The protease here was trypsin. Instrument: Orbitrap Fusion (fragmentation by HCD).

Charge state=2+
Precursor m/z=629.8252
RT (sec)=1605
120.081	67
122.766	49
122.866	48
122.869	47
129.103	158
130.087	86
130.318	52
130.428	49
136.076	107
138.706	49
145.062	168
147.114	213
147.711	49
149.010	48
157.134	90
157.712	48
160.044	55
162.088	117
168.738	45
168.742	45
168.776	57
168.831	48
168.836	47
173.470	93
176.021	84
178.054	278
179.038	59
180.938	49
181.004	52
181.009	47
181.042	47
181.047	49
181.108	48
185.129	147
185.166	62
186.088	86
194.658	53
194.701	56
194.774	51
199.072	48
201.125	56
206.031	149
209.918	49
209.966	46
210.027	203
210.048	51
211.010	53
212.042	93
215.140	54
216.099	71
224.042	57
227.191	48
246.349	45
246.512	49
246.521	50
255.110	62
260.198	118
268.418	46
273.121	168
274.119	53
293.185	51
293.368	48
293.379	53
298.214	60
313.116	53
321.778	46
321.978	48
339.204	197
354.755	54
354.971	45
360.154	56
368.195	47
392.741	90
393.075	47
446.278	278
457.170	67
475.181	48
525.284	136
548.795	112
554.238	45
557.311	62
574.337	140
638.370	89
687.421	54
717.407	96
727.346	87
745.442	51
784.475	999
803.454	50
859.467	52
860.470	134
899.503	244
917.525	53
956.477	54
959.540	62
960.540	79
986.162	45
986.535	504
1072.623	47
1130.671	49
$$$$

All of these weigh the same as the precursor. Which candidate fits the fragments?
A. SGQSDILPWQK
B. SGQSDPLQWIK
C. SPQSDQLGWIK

SGQSDPLQWIK, listed as B.

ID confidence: 99%
Identified fragments: 147.114 [y1], 260.198 [y2], 446.278 [y3], 574.337 [y4], 687.421 [y5], 784.475 [y6], 392.741 [y6²⁺], 899.503 [y7], 986.535 [y8], 145.062 [b2], 273.121 [b3], 360.154 [b4], 475.181 [b5], 129.103 [y1-H2O], 130.087 [y1-NH3], 557.311 [y4-NH3], 548.795 [y9-H2O²⁺], 255.110 [b3-H2O], 457.170 [b5-H2O], 339.204 [PLQ internal], 525.284 [PLQW internal], 638.370 [PLQWI internal]